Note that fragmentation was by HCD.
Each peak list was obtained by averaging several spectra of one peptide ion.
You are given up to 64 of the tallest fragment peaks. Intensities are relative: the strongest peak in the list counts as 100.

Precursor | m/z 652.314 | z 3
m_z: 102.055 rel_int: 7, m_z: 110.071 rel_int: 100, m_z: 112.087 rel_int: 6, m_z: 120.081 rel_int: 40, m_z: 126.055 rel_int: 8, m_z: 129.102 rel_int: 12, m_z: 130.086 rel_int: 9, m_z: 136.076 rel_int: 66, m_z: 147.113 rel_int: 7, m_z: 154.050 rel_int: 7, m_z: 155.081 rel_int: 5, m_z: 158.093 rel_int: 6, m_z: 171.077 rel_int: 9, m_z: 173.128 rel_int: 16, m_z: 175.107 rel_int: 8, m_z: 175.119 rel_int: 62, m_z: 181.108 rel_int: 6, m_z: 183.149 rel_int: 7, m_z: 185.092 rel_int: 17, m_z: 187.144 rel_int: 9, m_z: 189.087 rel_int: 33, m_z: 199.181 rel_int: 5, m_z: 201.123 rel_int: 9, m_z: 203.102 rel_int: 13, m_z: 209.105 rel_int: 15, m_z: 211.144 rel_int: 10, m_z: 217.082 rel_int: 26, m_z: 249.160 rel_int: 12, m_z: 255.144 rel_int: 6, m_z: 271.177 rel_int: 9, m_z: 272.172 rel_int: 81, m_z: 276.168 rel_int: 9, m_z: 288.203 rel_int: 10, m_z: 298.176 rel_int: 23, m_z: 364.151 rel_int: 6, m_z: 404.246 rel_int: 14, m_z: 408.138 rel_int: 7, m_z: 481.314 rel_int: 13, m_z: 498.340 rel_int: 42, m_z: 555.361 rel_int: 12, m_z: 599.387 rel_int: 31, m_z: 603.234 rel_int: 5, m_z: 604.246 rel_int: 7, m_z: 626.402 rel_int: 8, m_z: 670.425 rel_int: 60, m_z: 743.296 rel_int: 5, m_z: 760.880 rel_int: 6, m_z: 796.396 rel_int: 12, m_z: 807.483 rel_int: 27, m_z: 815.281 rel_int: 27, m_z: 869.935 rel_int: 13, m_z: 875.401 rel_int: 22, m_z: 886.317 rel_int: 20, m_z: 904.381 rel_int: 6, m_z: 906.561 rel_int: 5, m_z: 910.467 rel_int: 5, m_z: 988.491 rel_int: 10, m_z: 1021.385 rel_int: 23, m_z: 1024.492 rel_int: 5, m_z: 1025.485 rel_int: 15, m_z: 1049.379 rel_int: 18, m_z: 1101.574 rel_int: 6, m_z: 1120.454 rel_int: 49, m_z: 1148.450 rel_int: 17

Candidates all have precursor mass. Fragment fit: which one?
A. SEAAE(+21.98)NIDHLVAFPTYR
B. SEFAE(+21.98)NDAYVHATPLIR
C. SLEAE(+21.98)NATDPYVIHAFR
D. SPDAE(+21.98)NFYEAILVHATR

B, SEFAE(+21.98)NDAYVHATPLIR. Matched b and y ion counts: 3 for A, 16 for B, 2 for C and 3 for D.

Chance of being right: 99%
Peak assignments: 102.06 = immonium E; 110.07 = immonium H; 112.09 = immonium R-NH3; 120.08 = immonium F; 136.08 = immonium Y; 158.09 = y1-NH3+; 175.12 = y1+; 181.11 = int HA-CO; 183.15 = int PL-CO; 189.09 = a2+; 209.11 = int HA; 211.14 = int PL; 217.08 = b2+; 271.18 = y2-NH3+; 288.20 = y2+; 364.15 = b3+; 404.25 = y7++; 481.31 = y4-NH3+; 498.34 = y4+; 599.39 = y5+; 670.43 = y6+; 760.88 = y13++; 796.40 = y14++; 807.48 = y7+; 815.28 = b7+; 869.94 = y15++; 886.32 = b8+; 1021.39 = a9+; 1049.38 = b9+; 1120.45 = a10+; 1148.45 = b10+